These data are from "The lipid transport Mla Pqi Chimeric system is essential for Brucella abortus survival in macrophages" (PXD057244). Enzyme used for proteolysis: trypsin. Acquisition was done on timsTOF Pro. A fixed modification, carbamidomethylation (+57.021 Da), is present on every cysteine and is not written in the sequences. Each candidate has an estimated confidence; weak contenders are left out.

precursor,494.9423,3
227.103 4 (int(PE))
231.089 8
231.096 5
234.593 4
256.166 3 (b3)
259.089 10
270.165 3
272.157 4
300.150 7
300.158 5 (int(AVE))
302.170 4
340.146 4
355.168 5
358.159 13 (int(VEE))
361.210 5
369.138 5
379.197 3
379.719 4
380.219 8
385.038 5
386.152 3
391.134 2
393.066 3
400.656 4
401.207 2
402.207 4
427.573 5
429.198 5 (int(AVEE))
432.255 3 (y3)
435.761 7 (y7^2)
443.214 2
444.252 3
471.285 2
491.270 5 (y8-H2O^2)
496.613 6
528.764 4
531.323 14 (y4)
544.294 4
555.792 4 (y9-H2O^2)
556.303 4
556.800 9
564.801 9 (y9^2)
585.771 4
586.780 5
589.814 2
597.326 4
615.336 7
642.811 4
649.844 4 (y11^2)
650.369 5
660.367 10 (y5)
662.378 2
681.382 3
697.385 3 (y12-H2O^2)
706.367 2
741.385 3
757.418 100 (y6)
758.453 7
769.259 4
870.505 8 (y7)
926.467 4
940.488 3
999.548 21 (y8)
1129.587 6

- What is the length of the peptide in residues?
  Residue count: 13.

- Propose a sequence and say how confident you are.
  ALAVEELPEVEKR (0.99)

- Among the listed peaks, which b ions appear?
  b3.

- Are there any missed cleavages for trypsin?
  Total missed: 1 (after K12).

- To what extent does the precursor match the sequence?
  Calculation gives m/z 494.9436, hence an error of -2.6 ppm.